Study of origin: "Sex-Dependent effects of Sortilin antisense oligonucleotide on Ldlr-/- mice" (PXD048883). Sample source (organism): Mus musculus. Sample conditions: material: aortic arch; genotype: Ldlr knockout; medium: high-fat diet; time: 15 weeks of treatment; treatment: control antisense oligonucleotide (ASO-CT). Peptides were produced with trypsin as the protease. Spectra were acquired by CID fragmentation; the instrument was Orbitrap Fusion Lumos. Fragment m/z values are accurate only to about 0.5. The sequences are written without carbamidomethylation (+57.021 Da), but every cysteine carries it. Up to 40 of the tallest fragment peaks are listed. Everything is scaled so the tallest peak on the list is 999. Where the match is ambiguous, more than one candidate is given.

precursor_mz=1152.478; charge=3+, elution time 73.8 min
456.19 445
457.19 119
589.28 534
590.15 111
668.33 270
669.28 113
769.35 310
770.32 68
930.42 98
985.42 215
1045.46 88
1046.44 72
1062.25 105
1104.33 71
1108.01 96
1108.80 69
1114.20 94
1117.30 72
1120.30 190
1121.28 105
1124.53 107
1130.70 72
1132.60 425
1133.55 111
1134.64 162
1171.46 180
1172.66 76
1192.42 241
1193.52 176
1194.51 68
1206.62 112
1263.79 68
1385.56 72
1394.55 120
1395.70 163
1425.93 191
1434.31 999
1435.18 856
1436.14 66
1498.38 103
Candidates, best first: {"EAPYGAPPFDM[+15.9949]PDFEDDGGPYGESETPDPPSR": "90%"}
PTMs: oxidation on M11
Chemical formula: C151H207N35O57S
Calculated mass: 3454.4096 Da
Intensity explained: 62%
Bond coverage: 10 of 31
Protein: Latent-transforming growth factor beta-binding protein 4 (Ltbp4, Q8K4G1)
Residues: 1505-1536
Species: Mus musculus
Precursor neutral mass: 3454.412 Da
Explained peaks: 1434.31 (y26^2), 589.28 (b6), 456.19 (y4), 1132.60 (y21^2), 769.35 (y7), 668.33 (y6), 1192.42 (b11), 985.42 (y9), 1171.46 (y11), 1193.52 (b11+i), 1394.55 (b26^2), 457.19 (y4+i), 669.28 (y6+i), 590.15 (b6+i), 1498.38 (y28^2), 930.42 (b9), 1045.46 (b10), 1046.44 (b10+i), 770.32 (y7+i), 1263.79 (y23^2)